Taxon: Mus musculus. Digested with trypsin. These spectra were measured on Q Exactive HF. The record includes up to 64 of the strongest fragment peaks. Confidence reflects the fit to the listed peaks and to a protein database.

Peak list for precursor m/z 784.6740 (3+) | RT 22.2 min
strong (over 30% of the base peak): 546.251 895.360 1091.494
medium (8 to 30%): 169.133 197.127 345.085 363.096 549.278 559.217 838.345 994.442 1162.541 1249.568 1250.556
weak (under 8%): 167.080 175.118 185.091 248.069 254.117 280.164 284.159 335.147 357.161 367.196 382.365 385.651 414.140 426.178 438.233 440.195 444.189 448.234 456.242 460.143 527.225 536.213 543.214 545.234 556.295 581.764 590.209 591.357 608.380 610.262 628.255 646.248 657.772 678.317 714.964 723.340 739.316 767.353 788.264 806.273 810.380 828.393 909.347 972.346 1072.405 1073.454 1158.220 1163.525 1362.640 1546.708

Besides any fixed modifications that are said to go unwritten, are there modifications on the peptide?
Yes. Reportable: carbamidomethylation on C3, carbamidomethylation on C7, carbamidomethylation on C16 and carbamidomethylation on C20.

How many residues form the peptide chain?
21 residues in total.

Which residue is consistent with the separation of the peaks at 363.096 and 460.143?
The gap amounts to 97.047; the matching residue is proline (P) at residue mass 97.053.

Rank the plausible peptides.
DSC(cam)PVSC(cam)PSLSAPVGC(cam)ETIC(cam)R (confident)

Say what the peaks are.
- 167.080: int PS-H2O
- 169.133: int PV-CO
- 175.118: y1
- 185.091: int PS
- 197.127: int PV
- 248.069: int SC(cam)
- 284.159: int PVS
- 335.147: y2
- 345.085: b3-H2O
- 363.096: b3
- 444.189: int SC(cam)PV
- 448.234: y3
- 456.242: int PSLSA
- 460.143: b4
- 546.251: y9++
- 549.278: y4
- 559.217: b5
- 581.764: y10++
- 646.248: b6
- 678.317: y5
- 788.264: b7-H2O
- 806.273: b7
- 838.345: y6
- 895.360: y7
- 972.346: b9-H2O
- 994.442: y8
- 1091.494: y9
- 1162.541: y10
- 1249.568: y11
- 1362.640: y12
- 1546.708: y14

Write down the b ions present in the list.
b3, b4, b5, b6 and b7.

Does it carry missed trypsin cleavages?
No missed cleavages.

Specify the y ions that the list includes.
y1, y2, y3, y4, y5, y6, y7, y8, y9, y10, y11, y12 and y14.